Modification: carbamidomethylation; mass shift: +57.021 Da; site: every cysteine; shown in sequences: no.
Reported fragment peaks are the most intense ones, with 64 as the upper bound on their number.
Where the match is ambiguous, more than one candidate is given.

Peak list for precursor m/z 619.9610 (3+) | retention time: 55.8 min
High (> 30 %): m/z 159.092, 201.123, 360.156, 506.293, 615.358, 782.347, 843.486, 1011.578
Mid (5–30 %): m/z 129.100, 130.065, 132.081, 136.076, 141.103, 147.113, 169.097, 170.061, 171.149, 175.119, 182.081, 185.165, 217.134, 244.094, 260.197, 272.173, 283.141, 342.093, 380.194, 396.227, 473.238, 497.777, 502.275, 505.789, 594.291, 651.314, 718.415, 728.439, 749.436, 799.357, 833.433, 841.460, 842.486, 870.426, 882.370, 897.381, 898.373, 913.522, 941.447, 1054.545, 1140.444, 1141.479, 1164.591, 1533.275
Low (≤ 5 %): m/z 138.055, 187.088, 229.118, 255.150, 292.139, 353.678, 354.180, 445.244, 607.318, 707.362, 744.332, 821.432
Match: LEHVDGMDQDVPFDIK
Est. probability: 99%
Formula: C81H124N20O28S
Calculated mass: 1856.8615 Da
From protein: HTH myb-type domain-containing protein (SMACR_08867, A0A8S8ZAA7)
Residues: 189-204
Taxon: Sordaria macrospora
Order taken from the database: L1-H3, V4-D5, V11-D14
Peak labels: y1 at 147.113, y2 at 260.197, b3 at 380.194, b5 at 594.291, b6 at 651.314, y6 at 718.415, b7 at 782.347, y14-H2O++ at 799.357, y7 at 833.433, b8 at 897.381, b10 at 1140.444
Looks chimeric with: DLPANLLQAQR (2+), giving y1 at 175.119, b2 at 229.118, y4 at 502.275, y5 at 615.358, y6 at 728.439, y7 at 842.486, y8 at 913.522

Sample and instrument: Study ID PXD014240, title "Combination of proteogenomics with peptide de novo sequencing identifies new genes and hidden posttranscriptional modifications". In terms of species, the sample is from Sordaria macrospora. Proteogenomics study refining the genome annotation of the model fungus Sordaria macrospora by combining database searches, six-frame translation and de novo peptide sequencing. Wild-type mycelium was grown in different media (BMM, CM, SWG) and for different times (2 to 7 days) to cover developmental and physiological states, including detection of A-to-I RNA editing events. Conditions of this sample: strain: R19027 (wild type); genotype: wild type; genome: PRJNA391581; material: mycelium; time: 7 days; medium: BMM liquid medium; method: trypsin digestion, pH 8. Protein cleavage by trypsin.